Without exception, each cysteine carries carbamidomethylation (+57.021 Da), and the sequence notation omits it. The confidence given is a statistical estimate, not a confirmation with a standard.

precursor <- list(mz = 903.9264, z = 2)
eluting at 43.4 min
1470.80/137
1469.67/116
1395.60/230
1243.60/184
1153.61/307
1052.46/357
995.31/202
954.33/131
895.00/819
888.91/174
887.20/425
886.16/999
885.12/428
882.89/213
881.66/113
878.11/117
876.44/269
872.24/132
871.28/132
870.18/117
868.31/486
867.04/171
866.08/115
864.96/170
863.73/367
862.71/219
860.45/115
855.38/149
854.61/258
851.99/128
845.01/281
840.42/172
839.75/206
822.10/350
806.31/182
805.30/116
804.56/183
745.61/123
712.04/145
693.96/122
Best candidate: KPWEITGPCSSPEYR (secure)
Theoretical neutral mass: 1805.8407 Da; Precursor mass error: -1.3 ppm; Intensity explained: 23%; Cleavages seen: 6 of 14; Neutral mass: 1805.838 Da; Residues the ladder does not order: K1-W3, E4-I5, P8-S11, P12-E13, Y14-R15
Annotated peaks: 995.31 -> y8+, 1052.46 -> y9+, 1153.61 -> y10+, 1395.60 -> y12+, 1243.60 -> b11+, 1469.67 -> b13+, 895.00 -> parent-H2O++

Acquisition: Cleavage enzyme: trypsin. Which fragmentation method? CID. Fragment masses are of low resolution, good to about 0.5 m/z.